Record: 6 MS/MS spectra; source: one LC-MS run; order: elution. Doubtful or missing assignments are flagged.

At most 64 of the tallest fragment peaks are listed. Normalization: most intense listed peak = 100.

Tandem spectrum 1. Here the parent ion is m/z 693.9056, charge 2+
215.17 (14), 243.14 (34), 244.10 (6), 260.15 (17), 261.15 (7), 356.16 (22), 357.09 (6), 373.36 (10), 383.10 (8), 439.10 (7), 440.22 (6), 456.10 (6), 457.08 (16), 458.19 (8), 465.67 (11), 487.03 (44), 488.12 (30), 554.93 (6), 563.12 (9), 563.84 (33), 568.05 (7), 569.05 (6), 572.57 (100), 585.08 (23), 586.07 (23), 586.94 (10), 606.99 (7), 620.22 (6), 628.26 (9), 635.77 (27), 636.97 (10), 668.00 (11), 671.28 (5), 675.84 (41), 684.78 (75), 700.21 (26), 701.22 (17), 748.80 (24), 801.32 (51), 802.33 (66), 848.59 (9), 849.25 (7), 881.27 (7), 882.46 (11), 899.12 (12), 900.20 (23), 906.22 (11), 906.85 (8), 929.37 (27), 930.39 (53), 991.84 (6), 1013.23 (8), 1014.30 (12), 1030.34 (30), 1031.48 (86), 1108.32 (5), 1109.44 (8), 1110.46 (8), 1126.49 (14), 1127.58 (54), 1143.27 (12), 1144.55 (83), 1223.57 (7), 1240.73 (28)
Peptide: IELTQTNVNILK selected as M+1
Probability: 60%
Other contenders: IELTQTN(+0.98)VNILK (prob. 35%)
Ions assigned under the best match:
| m/z | ion |
|---|---|
| 260.15 | y2 |
| 487.03 | y4 |
| 700.21 | y6 |
| 801.32 | y7 |
| 929.37 | y8 |
| 1030.34 | y9 |
| 1143.27 | y10 |
| 572.57 | y10++ |
| 243.14 | b2 |
| 457.08 | b4 |
| 585.08 | b5 |
| 899.12 | b8 |
| 1013.23 | b9 |
| 1126.49 | b10 |
| 456.10 | y8-H2O++ |
| 439.10 | b4-H2O |
| 568.05 | b5-NH3 |
| 881.27 | b8-H2O |
| 1108.32 | b10-H2O |
| 1109.44 | b10-NH3 |
| 356.16 | b3 or y3-NH3 |

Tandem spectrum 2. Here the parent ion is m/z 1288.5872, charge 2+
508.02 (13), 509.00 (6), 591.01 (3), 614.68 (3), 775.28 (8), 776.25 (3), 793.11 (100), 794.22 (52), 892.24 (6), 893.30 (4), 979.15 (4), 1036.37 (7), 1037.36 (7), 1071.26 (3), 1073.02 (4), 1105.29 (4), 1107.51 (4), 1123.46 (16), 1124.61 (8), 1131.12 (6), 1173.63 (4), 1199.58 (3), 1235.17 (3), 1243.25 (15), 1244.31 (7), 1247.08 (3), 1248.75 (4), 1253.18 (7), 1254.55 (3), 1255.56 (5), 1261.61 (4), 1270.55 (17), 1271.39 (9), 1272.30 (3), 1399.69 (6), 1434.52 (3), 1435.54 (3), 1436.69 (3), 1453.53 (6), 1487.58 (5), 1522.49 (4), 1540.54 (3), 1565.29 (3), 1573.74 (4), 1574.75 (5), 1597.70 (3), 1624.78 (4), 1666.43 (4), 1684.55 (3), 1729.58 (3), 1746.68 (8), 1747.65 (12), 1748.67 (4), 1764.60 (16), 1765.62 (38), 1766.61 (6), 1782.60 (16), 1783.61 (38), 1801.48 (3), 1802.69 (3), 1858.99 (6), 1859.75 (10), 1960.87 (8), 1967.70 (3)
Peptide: EMVAN(+0.98)ATGC(+125.05)SSIYSGSVPSTPYTK
Probability: 55%
Other contenders: EMVANATGC(+125.05)SSIYSGSVPSTPYTK selected as M+1 (prob. 35%)
Ions assigned under the best match:
| m/z | ion |
|---|---|
| 508.02 | y4 |
| 793.11 | y7 |
| 892.24 | y8 |
| 1036.37 | y10 |
| 1123.46 | y11 |
| 1399.69 | y13 |
| 1573.74 | y15 |
| 1453.53 | b13 |
| 1540.54 | b14 |
| 1597.70 | b15 |
| 1684.55 | b16 |
| 1783.61 | b17 |
| 1967.70 | b19 |
| 1105.29 | y11-H2O |
| 1522.49 | b14-H2O |
| 1666.43 | b16-H2O |
| 1765.62 | b17-H2O |
| 794.22 | y7 isotope |
| 1124.61 | y11 isotope |
| 1574.75 | y15 isotope |

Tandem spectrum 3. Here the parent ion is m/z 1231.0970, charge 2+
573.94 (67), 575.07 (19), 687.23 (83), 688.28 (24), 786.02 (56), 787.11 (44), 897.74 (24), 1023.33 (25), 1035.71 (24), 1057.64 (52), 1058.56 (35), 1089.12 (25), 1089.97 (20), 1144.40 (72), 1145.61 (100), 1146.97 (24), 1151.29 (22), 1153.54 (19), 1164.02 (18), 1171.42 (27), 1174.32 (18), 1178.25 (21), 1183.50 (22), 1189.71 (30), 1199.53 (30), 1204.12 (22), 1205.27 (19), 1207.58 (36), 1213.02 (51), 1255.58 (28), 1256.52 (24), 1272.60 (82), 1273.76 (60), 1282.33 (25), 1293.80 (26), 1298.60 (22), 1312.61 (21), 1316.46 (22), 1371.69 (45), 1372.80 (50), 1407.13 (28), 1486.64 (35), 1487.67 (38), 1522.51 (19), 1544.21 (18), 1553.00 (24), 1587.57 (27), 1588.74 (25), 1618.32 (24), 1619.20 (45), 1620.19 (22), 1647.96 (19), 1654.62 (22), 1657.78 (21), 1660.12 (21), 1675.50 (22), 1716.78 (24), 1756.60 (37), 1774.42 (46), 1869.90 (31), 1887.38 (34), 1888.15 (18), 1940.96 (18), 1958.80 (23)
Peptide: IGTC(+125.05)GGMQTDVQSGDVVIASGAIR selected as M+1
Probability: 60%
Other contenders: IGTC(+125.05)GGMQ(+0.98)TDVQSGDVVIASGAIR (prob. 15%); IGTC(+125.05)GGMQTDVQ(+0.98)SGDVVIASGAIR (prob. 15%)
Ions assigned under the best match:
| m/z | ion |
|---|---|
| 573.94 | y6 |
| 687.23 | y7 |
| 1057.64 | y11 |
| 1144.40 | y12 |
| 1272.60 | y13 |
| 1371.69 | y14 |
| 1486.64 | y15 |
| 1587.57 | y16 |
| 1145.61 | y22++ |
| 1089.12 | b10 |
| 1316.46 | b12 |
| 1255.58 | y13-NH3 |
| 1171.42 | b11-NH3 |
| 1756.60 | b17-NH3 |
| 575.07 | y6 isotope |
| 688.28 | y7 isotope |
| 1058.56 | y11 isotope |
| 1089.97 | b10 isotope |
| 1256.52 | y13-NH3 isotope |
| 1273.76 | y13 isotope |
| 1487.67 | y15 isotope |
| 1588.74 | y16 isotope |

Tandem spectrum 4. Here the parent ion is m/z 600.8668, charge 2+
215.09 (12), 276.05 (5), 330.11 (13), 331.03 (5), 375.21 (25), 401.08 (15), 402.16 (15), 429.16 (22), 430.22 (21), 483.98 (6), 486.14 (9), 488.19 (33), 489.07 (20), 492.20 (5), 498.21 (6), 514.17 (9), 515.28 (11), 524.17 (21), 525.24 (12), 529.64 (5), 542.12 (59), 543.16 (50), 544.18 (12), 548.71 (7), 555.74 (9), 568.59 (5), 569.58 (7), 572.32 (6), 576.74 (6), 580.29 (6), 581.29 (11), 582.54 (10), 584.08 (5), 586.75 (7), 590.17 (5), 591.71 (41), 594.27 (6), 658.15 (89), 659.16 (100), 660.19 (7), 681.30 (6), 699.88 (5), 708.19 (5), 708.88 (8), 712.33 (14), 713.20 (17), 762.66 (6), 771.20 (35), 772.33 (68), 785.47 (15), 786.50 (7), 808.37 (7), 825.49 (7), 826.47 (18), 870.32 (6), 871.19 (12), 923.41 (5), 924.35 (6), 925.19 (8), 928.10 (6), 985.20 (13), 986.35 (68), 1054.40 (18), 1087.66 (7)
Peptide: LTDVLGIIVEK selected as M+1
Probability: 99%
Ions assigned:
| m/z | ion |
|---|---|
| 276.05 | y2 |
| 375.21 | y3 |
| 488.19 | y4 |
| 658.15 | y6 |
| 771.20 | y7 |
| 870.32 | y8 |
| 215.09 | b2 |
| 330.11 | b3 |
| 429.16 | b4 |
| 542.12 | b5 |
| 712.33 | b7 |
| 825.49 | b8 |
| 924.35 | b9 |
| 524.17 | b5-H2O |
| 581.29 | b6-H2O |
| 401.08 | a4 |
| 591.71 | p-H2O++ |

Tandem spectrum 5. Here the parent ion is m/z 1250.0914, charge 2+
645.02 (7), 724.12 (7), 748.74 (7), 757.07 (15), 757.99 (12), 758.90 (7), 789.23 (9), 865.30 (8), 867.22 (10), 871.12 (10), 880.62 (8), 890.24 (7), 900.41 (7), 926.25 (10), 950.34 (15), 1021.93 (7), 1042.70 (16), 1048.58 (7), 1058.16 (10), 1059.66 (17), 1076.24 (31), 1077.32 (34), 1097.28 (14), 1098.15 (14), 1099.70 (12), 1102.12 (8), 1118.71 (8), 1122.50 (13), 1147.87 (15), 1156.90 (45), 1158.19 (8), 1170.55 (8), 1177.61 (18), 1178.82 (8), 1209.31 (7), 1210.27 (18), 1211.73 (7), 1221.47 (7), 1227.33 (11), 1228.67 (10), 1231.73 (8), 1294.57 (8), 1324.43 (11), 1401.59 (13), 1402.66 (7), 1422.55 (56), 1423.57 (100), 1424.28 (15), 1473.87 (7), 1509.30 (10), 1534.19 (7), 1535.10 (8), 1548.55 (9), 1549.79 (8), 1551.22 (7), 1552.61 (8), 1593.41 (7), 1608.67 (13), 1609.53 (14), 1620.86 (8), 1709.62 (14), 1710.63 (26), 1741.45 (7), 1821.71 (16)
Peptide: ADPLTYQTGEPDIFAGGDVYSGPK selected as M+1
Probability: 90%
Ions assigned:
| m/z | ion |
|---|---|
| 950.34 | y10 |
| 1097.28 | y11 |
| 1210.27 | y12 |
| 1422.55 | y14 |
| 1608.67 | y16 |
| 1709.62 | y17 |
| 1156.90 | y22++ |
| 789.23 | b7 |
| 890.24 | b8 |
| 1076.24 | b10 |
| 1401.59 | b13 |
| 1548.55 | b14 |
| 1058.16 | b10-H2O |
| 1402.66 | b13 isotope |
| 1609.53 | y16 isotope |

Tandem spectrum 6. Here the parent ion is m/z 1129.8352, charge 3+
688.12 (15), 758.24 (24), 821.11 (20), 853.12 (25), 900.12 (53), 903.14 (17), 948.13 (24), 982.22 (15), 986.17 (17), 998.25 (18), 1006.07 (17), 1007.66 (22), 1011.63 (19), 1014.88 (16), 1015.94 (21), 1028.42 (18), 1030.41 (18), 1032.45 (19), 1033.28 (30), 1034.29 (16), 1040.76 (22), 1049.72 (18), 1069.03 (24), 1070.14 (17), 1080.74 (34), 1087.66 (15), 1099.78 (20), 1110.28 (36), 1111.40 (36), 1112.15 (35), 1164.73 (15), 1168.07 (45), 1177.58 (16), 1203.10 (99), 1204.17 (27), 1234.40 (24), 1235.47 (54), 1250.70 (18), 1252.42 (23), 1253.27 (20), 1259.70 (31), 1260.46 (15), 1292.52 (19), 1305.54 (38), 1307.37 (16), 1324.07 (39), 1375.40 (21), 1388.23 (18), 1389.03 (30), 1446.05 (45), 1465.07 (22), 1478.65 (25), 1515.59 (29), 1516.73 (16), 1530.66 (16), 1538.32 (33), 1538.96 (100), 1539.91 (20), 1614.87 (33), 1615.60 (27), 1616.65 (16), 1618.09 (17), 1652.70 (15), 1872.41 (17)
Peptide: YFGENEELADGFRNDNPLANSSNYEVYMK selected as M+1
Probability: 90%
Ions assigned:
| m/z | ion |
|---|---|
| 1033.28 | y8 |
| 1234.40 | y10 |
| 1305.54 | y11 |
| 1515.59 | y13 |
| 758.24 | y13++ |
| 1110.28 | y19++ |
| 1203.10 | y21++ |
| 1259.70 | y22++ |
| 1324.07 | y23++ |
| 1389.03 | y24++ |
| 1446.05 | y25++ |
| 1538.96 | y27++ |
| 982.22 | b8 |
| 1177.58 | b21++ |
| 1032.45 | b18-H2O++ |
| 1034.29 | y8 isotope |
| 1516.73 | y13 isotope |

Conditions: The digest was prepared with trypsin. Measured on Orbitrap Fusion Lumos (CID). Fragment m/z values are accurate only to about 0.5.